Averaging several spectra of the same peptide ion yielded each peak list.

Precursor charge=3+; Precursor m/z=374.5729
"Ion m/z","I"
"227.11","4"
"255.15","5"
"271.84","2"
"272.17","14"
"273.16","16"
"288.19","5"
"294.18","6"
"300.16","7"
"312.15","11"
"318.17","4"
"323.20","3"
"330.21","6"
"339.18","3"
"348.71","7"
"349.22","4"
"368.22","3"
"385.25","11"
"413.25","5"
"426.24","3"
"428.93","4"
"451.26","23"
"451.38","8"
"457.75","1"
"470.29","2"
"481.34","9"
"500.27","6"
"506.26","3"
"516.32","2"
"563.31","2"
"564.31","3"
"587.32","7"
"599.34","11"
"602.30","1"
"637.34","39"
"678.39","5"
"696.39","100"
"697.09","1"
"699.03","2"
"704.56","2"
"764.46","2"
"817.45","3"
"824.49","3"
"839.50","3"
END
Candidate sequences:
* IALKPVDLPR (near certain)
Monoisotopic mass: 1120.6968 Da | Explained intensity: 49% | Cleavages seen: 6 of 9 | Order not shown by the fragments: I1-L3, P9-R10
Peak identities: 255.15 = y2-17, 272.17 = y2, 312.15 = internal PVD, 348.71 = y6^2, 368.22 = y3-17, 385.25 = y3, 500.27 = y4, 599.34 = y5, 678.39 = y6-18, 696.39 = y6, 824.49 = y7

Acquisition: In terms of species, the sample is from Zea mays. Note that fragmentation was by CID.